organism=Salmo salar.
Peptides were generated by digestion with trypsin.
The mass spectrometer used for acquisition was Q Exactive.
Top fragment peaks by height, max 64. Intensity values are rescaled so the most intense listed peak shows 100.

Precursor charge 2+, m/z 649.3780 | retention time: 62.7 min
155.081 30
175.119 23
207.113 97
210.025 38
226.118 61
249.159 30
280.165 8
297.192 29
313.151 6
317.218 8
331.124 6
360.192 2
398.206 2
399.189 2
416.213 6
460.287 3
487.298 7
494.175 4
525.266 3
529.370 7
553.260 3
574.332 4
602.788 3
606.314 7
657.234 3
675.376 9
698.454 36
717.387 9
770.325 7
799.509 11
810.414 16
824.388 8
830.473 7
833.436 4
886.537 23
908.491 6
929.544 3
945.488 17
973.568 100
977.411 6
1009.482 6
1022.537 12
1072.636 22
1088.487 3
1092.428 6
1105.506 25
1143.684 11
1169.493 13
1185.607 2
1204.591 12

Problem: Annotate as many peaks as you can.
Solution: y1 = 175.119, y6 = 698.454, y7 = 799.509, y8 = 886.537, y9 = 973.568, y10 = 1072.636, b2 = 155.081, b3 = 226.118

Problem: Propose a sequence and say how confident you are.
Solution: GPAVSSTPTVLIR (99%)

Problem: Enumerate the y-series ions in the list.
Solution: y1, y6, y7, y8, y9 and y10.